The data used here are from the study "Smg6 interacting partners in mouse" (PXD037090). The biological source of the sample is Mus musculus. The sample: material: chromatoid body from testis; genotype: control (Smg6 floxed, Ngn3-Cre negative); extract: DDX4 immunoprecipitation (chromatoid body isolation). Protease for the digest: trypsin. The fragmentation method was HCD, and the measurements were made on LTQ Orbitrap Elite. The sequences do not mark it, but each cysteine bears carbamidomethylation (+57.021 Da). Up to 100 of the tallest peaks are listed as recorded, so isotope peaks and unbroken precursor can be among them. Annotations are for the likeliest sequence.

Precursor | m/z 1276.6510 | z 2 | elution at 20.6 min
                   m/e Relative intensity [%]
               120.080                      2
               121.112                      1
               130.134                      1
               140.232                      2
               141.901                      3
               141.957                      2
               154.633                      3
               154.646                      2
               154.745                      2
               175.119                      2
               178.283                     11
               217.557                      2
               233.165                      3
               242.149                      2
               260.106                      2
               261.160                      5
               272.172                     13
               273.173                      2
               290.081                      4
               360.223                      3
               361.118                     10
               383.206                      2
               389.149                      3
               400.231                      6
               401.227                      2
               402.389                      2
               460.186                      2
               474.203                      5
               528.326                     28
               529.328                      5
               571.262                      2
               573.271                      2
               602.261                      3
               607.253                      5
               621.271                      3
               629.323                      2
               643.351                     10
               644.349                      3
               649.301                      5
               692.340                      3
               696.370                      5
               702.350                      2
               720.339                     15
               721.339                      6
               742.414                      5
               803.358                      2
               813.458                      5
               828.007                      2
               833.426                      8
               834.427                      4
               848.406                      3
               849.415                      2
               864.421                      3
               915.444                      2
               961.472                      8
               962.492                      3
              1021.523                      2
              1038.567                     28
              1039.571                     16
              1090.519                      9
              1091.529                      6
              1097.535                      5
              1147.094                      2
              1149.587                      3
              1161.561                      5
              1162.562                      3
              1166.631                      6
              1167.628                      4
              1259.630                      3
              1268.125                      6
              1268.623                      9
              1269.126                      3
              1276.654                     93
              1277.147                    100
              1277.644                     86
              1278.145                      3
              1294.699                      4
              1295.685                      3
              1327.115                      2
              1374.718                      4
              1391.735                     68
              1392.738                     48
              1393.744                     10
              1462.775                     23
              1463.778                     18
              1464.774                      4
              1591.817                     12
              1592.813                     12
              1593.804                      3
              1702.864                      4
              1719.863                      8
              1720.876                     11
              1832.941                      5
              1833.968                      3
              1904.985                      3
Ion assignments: immonium F (120.080), y1 (175.119), a2 (233.165), internal LQ (242.149), internal VC (260.106), b2 (261.160), y2 (272.172), y2 iso1 (273.173), internal CE (290.081), b3 (360.223), internal CEA (361.118), y3-NH3 (383.206), internal VCE (389.149), y3 (400.231), internal VCEA (460.186), internal CEAL (474.203), y4 (528.326), y4 iso1 (529.328), y5 (643.351), y5 iso1 (644.349), b5 (649.301), a6 (692.340), y13^2 (696.370), b6 (720.339), b6 iso1 (721.339), y6 (742.414), y7 (813.458), b7 (833.426), b7 iso1 (834.427), b8 (961.472), y9 (1038.567), y9 iso1 (1039.571), b9 (1090.519), b9 iso1 (1091.529), y10-NH3 (1149.587), b10 (1161.561), b10 iso1 (1162.562), y10 (1166.631), y10 iso1 (1167.628), p-NH3^2 (1268.125), p-NH3^2 iso1 (1268.623), p-NH3^2 iso2 (1269.126), p^2 (1276.654), p^2 iso1 (1277.147), p^2 iso2 (1277.644), p^2 iso3 (1278.145), y12 (1294.699), y13-NH3 (1374.718), y13 (1391.735), y13 iso1 (1392.738), y13 iso2 (1393.744), y14 (1462.775), y14 iso1 (1463.778), y14 iso2 (1464.774), y15 (1591.817), y15 iso1 (1592.813), y15 iso2 (1593.804), y16-NH3 (1702.864), y16 (1719.863), y16 iso1 (1720.876), y17 (1832.941)
What it could be: {"LFVCEALQEAPGAQPQAVDKQPR": "99%"}
PTMs: only the fixed ones | Monoisotopic mass: 2551.2853 Da | Error: +0.8 ppm | Intensity explained: 89% | Cleavages seen: 18 of 22 | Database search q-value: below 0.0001 | Protein's organism: Mus musculus | Order not shown by the fragments: L1-F2, C4-E5, G12-A13, P15-Q16